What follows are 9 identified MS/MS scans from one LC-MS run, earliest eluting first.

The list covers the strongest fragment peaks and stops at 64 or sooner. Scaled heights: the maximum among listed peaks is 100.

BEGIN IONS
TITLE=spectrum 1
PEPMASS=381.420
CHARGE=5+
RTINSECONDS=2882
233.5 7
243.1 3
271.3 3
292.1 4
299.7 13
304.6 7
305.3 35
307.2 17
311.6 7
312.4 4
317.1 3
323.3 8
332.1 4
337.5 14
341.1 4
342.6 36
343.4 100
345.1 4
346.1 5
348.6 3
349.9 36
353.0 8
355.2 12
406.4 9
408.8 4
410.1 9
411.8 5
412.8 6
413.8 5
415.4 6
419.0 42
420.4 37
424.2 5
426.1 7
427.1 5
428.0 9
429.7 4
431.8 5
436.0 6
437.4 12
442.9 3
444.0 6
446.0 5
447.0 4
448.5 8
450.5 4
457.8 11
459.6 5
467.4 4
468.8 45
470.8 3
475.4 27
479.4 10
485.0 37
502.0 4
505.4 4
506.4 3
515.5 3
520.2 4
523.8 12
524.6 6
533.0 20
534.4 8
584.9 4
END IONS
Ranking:
* DRGRQLLEVTHPRGRL [99%]
Matched intensity: 29%
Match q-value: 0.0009
Protein's organism: Schizosaccharomyces pombe
Assignments: y(5)++ = 299.7, y(7)++ = 419.0, y(8)++ = 468.8, y(9)++ = 533.0, b(5)++ = 307.2, b(7)++ = 420.4, b(8)++ = 485.0, b(9)++ = 534.4

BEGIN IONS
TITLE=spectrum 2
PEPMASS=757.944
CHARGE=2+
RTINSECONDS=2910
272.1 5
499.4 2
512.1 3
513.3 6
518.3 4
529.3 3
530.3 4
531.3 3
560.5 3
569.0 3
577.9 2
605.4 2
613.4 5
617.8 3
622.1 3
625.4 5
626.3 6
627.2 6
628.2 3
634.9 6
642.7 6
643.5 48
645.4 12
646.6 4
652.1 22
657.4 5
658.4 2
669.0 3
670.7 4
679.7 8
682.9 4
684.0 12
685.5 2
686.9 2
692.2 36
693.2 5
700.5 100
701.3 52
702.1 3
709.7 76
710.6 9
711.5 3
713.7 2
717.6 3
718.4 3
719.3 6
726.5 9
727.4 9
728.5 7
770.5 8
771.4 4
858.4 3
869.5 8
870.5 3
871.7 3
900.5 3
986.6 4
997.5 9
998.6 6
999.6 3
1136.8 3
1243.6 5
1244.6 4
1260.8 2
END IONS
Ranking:
* DFVRKVIKQERP [99%]
Matched intensity: 28%
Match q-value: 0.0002
Protein's organism: Schizosaccharomyces pombe
Assignments: y(2) = 272.1, y(4) = 529.3, y(5) = 657.4, y(6) = 770.5, y(7) = 869.5, y(8) = 997.5, b(4) = 518.3, b(7) = 858.4, b(8) = 986.6, b(10) = 1243.6, y(11)++ or b(11)++ = 700.5, y(5) M+1 = 658.4, y(6) M+1 = 771.4, y(7) M+1 = 870.5, y(8) M+1 = 998.6, b(10) M+1 = 1244.6

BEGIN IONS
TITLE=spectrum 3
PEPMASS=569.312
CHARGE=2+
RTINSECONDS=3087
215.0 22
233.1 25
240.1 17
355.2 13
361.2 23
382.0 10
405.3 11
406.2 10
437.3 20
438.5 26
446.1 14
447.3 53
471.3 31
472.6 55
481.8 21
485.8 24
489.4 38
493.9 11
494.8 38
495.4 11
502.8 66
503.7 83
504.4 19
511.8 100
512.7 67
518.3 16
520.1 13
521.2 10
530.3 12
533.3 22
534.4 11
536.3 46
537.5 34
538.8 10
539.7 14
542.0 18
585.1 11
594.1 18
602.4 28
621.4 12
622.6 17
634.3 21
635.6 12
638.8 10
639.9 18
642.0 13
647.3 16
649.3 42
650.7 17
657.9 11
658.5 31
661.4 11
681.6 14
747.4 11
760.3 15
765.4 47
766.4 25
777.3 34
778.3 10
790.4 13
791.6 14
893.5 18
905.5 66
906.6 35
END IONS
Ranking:
* DEKYIQKTL [99%]
Matched intensity: 45%
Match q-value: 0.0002
Protein's organism: Schizosaccharomyces pombe
Assignments: y(2) = 233.1, y(3) = 361.2, y(4) = 489.4, y(5) = 602.4, y(6) = 765.4, y(7) = 893.5, y(7)++ = 447.3, y(8)++ = 511.8, b(4) = 536.3, b(5) = 649.3, b(6) = 777.3, b(7) = 905.5, b(8)++ = 503.7, y(6)-H2O = 747.4, b(3)-H2O = 355.2, b(4)-H2O = 518.3, b(6)-NH3 = 760.3, y(6) M+1 = 766.4, b(6) M+1 = 778.3, b(7) M+1 = 906.6

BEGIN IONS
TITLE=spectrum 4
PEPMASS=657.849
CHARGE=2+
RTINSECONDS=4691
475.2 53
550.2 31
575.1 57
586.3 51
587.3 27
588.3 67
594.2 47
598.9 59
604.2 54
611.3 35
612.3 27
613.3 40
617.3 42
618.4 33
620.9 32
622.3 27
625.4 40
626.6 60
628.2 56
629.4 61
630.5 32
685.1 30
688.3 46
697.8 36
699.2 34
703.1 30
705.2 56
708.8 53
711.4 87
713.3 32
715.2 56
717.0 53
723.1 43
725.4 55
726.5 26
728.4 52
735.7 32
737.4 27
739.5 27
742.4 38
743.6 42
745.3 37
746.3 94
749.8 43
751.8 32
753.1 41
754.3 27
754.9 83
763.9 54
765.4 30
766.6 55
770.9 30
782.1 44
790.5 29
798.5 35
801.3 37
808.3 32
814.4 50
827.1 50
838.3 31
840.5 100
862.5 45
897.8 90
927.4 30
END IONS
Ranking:
* DAALKLVESGPTN [90%]
Matched intensity: 11%
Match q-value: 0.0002
Protein's organism: Schizosaccharomyces pombe
Assignments: y(5) = 475.2, y(6) = 604.2, y(7) = 703.1, b(7) = 711.4, b(8) = 840.5

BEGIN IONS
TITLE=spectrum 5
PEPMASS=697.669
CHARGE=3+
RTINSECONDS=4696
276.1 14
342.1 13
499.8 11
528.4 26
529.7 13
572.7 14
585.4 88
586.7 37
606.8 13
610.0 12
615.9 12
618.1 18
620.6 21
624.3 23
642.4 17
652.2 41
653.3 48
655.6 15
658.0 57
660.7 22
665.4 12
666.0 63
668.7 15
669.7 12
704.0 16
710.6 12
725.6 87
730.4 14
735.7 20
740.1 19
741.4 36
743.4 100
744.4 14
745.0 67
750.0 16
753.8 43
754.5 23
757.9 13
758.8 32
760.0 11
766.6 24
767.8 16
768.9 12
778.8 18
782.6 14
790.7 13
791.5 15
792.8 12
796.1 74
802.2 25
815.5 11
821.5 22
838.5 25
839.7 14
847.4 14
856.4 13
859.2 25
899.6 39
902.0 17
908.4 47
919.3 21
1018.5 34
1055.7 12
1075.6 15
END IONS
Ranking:
* DSHSNTYGGVGC(cam)LGTPIVRT [99%]
Matched intensity: 44%
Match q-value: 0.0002
Protein's organism: Schizosaccharomyces pombe
Assignments: y(2) = 276.1, y(5) = 585.4, y(7) = 743.4, y(8) = 856.4, y(11)++ = 586.7, y(14)++ = 725.6, b(6) = 642.4, b(9) = 919.3, b(10) = 1018.5, b(11) = 1075.6, b(12)++ = 618.1, b(15)++ = 753.8, b(16)++ = 802.2, b(17)++ = 859.2, b(18)++ = 908.4, y(8)-H2O = 838.5, b(15)-H2O++ = 745.0, b(18)-H2O++ = 899.6, y(7) M+1 = 744.4

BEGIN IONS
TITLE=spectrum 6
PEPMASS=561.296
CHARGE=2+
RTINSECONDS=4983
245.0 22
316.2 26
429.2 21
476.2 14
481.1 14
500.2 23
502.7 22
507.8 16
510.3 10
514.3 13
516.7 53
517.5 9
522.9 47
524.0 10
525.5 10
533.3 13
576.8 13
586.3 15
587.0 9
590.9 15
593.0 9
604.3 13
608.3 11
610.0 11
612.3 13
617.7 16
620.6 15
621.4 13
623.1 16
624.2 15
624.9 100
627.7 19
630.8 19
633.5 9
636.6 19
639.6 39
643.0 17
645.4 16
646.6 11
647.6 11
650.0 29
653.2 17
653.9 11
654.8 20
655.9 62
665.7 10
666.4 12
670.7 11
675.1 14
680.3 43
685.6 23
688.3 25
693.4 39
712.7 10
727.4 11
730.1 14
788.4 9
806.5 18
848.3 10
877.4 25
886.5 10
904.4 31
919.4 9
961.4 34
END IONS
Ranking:
* DEALKSGFLAA [99%]
Matched intensity: 20%
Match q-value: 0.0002
Protein's organism: Schizosaccharomyces pombe
Assignments: y(7) = 693.4, y(8) = 806.5, y(9) = 877.4, b(2) = 245.0, b(3) = 316.2, b(4) = 429.2, b(8) = 848.3, b(9) = 961.4, b(10)++ = 516.7, y(8)-H2O = 788.4

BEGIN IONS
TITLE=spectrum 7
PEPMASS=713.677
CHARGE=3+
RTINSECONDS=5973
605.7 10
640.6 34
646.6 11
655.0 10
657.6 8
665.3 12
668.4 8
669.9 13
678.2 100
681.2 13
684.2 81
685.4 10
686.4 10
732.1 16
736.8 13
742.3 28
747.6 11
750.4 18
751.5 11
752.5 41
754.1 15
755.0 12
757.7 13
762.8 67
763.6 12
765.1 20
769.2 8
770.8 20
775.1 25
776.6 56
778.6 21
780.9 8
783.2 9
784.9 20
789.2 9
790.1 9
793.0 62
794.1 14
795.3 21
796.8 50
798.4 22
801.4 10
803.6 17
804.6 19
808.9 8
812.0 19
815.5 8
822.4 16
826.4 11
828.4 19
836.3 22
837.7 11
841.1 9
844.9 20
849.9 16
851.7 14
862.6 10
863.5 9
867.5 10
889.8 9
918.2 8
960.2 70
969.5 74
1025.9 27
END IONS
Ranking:
* (ac)-SAEQKYFENAQNVHFTLA [90%]
Matched intensity: 13%
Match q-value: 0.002
Protein's organism: Schizosaccharomyces pombe
Assignments: y(7) = 801.4, b(11)++ = 669.9, b(13)++ = 776.6, b(14)++ = 844.9, b(17)+++ = 684.2

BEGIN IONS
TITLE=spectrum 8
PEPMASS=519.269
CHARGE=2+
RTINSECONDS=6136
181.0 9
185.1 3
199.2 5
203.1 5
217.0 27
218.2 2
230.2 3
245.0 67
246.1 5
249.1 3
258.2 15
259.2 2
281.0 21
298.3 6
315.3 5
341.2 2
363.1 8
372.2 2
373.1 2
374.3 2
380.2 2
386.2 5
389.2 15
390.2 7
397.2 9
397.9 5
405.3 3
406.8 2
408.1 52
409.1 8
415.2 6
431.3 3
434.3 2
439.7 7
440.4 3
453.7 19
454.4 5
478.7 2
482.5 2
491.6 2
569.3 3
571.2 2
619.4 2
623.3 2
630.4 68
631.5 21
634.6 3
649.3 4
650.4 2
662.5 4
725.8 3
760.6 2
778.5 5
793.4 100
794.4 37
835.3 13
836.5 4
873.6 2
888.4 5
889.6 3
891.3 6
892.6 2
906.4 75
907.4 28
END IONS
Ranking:
* DEYLKWAI [99%]
Matched intensity: 76%
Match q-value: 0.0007
Protein's organism: Schizosaccharomyces pombe
Assignments: y(2) = 203.1, y(3) = 389.2, y(5) = 630.4, y(6) = 793.4, y(6)++ = 397.2, b(2) = 245.0, b(3) = 408.1, b(5) = 649.3, b(6) = 835.3, b(7) = 906.4, b(7)++ = 453.7, y(2)-H2O = 185.1, b(7)-H2O = 888.4, a(2) = 217.0, a(3) = 380.2, b(3) M+1 = 409.1, y(5) M+1 = 631.5, b(5) M+1 = 650.4, y(6) M+1 = 794.4, b(6) M+1 = 836.5, b(7) M+1 = 907.4

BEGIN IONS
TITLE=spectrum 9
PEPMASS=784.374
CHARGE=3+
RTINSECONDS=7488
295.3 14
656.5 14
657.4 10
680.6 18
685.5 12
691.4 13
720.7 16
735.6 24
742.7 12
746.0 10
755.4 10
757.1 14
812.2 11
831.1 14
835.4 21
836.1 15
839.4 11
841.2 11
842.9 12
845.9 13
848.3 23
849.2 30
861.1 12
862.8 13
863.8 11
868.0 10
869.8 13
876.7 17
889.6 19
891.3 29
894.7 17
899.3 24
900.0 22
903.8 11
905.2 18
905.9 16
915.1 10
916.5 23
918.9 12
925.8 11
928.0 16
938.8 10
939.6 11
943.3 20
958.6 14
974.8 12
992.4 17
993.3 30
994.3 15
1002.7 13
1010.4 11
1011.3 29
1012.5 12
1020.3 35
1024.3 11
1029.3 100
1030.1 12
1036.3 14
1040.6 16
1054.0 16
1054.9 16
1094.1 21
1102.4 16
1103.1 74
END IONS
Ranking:
* DESPINPSSITGLGKDWSTAFE [90%]
Matched intensity: 23%
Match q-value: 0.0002
Protein's organism: Schizosaccharomyces pombe
Assignments: y(2) = 295.3, y(16)++ = 848.3, y(19)++ = 1010.4, y(20)++ = 1054.0, b(19)++ = 993.3, b(20)++ = 1029.3, b(20)-H2O++ = 1020.3, b(17)++ or a(9) = 899.3, b(10) or y(9) = 1040.6

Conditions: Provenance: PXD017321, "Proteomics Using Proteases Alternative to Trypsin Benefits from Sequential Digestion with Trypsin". The analysed material came from Schizosaccharomyces pombe OY26. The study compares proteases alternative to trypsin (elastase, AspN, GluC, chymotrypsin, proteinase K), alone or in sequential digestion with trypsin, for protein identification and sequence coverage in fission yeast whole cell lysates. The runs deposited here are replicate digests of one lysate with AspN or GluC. Recorded for this sample: strain: oy26; material: whole cell lysate; extract: in-gel digest with AspN. Enzyme: Asp-N. MS2 spectra: CID, acquired on LTQ Orbitrap Elite. Low-resolution MS/MS; allow 0.5 m/z on fragment masses.